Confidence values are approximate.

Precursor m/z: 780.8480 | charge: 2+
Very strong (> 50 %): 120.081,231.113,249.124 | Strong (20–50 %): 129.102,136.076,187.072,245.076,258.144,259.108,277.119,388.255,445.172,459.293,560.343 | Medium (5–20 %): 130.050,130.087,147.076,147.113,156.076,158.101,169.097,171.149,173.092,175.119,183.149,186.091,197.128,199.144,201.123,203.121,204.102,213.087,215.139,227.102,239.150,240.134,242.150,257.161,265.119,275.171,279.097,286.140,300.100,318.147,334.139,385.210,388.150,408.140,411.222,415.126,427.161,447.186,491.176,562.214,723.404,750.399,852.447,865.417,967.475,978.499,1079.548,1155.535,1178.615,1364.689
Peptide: EFEGMDEYTALQK
P(correct): 99%
Chemical formula: C68H101N15O25S; Error: +0.0 ppm; Intensity explained: 60%; Backbone bonds with an ion: 10 of 12; From protein: Plasma membrane ATPase (AA0117_g4580, A0A177DH71); Observed mass: 1559.681 Da; Specificity: one end was not made by the enzyme; Stretches of unproven order: E1-F2, G4-M5
Fragment matches: 249.124: a(2), 120.081: F immonium, 259.108: b(2)-H2O, 129.102: y(1)-H2O, 258.144: y(2)-NH3, 187.072: int(EG), 136.076: Y immonium, 388.255: y(3), 445.172: b(4)-H2O, 459.293: y(4), 277.119: b(2), 560.343: y(5), 245.076: int(DE), 275.171: y(2), 967.475: y(8), 257.161: y(2)-H2O, 723.404: y(6), 388.150: b(3)-H2O, 147.113: y(1), 242.150: int(LQ), 852.447: y(7), 130.087: y(1)-NH3, 173.092: int(TA), 1155.535: y(10), 334.139: int(FEG), 265.119: int(YT), 408.140: int(DEY)

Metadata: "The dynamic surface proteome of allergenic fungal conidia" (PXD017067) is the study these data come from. Experimental condition: organism: Alternaria alternata; material: resting conidia. The digestion used trypsin. The peptides were measured on Q Exactive.